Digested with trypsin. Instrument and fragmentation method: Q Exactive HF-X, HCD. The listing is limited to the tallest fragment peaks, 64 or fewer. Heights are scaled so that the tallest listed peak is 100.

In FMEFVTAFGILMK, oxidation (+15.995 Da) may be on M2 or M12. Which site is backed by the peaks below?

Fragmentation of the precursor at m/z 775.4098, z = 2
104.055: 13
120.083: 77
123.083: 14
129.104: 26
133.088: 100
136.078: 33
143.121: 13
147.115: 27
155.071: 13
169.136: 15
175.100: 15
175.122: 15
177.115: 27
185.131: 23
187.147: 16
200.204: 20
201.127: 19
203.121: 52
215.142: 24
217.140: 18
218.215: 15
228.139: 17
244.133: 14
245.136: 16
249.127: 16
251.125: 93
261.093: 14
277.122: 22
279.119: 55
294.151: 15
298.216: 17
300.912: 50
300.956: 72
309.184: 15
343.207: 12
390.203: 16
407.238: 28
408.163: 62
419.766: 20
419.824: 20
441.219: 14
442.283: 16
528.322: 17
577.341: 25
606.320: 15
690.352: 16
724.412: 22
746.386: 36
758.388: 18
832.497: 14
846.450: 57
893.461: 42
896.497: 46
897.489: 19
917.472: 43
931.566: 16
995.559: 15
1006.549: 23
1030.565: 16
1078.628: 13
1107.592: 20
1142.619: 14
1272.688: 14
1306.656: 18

Modification at M12 explains b2 at 279.119, b3 at 408.163 and y8 at 896.497; modification at M2 does not. M12 carries the modification: FMEFVTAFGILM[+15.9949]K.

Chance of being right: 0.90
Fragment matches: 147.115: y1, 294.151: y2, 407.238: y3, 577.341: y5, 724.412: y6, 896.497: y8, 995.559: y9, 279.119: b2, 408.163: b3, 129.104: y1-H2O, 277.122: y2-NH3, 390.203: y3-NH3, 832.497: y8-CH4SO, 931.566: y9-CH4SO, 251.125: a2, 104.055: Imm-M, 120.083: Imm-F